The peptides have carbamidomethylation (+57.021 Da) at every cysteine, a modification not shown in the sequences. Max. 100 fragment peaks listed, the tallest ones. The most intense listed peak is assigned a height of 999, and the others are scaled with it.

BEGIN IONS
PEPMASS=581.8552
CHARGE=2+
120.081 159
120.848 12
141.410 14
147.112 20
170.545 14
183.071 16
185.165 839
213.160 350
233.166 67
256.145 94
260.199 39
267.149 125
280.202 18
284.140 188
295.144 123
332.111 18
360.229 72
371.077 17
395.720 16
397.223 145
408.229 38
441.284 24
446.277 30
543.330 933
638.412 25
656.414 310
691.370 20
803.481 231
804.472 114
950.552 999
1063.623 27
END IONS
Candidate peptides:
  VIFFLPWLK [secure, 99%]
Calculated monoisotopic mass: 1161.6950 Da | Error: +0.7 ppm | Explained intensity: 92% | Backbone bonds with an ion: 7 of 8 | Precursor neutral mass: 1161.696 Da | Order taken from the database: V1-I2
Assignments: 120.081: imm F, 147.112: y1, 185.165: a2, 213.160: b2, 256.145: int(PW-CO), 260.199: y2, 267.149: int(FF-CO), 284.140: int(PW), 295.144: int(FF), 360.229: b3, 397.223: int(LPW), 408.229: int(IFF), 446.277: y3, 543.330: y4, 656.414: y5, 803.481: y6, 950.552: y7

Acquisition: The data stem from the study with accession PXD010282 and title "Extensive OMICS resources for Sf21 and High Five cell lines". The study covers Spodoptera frugiperda and Trichoplusia ni. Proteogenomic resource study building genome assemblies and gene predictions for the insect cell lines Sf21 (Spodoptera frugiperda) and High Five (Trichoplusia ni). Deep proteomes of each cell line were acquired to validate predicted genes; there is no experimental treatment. Conditions of this sample: strain: High Five; material: cells; extract: tryptic peptides, high pH reversed-phase prefractionated; method: MaxQuant Andromeda peak list, HCD FTMS. Proteins were proteolysed with trypsin. Fragments with a clear isotope pattern were recalculated as singly charged ions.